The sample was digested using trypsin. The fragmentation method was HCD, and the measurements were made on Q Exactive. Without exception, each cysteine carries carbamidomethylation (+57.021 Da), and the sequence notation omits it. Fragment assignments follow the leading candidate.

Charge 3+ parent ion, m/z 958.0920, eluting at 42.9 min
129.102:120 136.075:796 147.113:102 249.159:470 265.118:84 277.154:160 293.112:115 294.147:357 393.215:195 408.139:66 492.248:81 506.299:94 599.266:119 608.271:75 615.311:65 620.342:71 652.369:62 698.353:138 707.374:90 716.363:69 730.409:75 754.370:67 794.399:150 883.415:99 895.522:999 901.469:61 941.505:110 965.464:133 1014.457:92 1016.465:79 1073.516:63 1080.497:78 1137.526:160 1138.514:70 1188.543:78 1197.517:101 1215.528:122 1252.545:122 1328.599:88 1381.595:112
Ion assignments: 147.113 = y1+ +K | 294.147 = y2+ +M[+15.9949] | 393.215 = y3+ +V | 506.299 = y4+ +L | 620.342 = y5+ +N | 707.374 = y6+ +S | 794.399 = y7+ +S | 965.464 = y9+ +GN | 1080.497 = y10+ +N[+0.9840] | 1137.526 = y11+ +G | 1252.545 = y12+ +D | 1381.595 = y13+ +E | 1197.517 = y21++ | 277.154 = b2+ +LY | 754.370 = b6+ | 883.415 = b7+ +E | 1014.457 = b8+ +M | 1215.528 = b10+ +NS | 608.271 = b10++ | 1328.599 = b11+ +L | 129.102 = y1-H2O+ | 730.409 = y7-CH4SO+ | 901.469 = y9-CH4SO+ | 1073.516 = y11-CH4SO+ | 1188.543 = y12-CH4SO+ | 599.266 = b10-H2O++ | 249.159 = a2+ | 265.118 = int(YE-CO) | 293.112 = int(YE) | 408.139 = int(YED) | 136.075 = imm Y
Peptide call: LYSDKFEMNSLYEDGN[+0.9840]GNSSNLVM[+15.9949]K [confident]
Chemical formula: C122H186N30O46S2 | Explained intensity: 73% | Cleavages seen: 19 of 24 | Precursor neutral mass: 2871.254 Da | Order not fixed by the main ion series: L1-Y2, S3-D4, K5-F6, N9-S10, G17-N18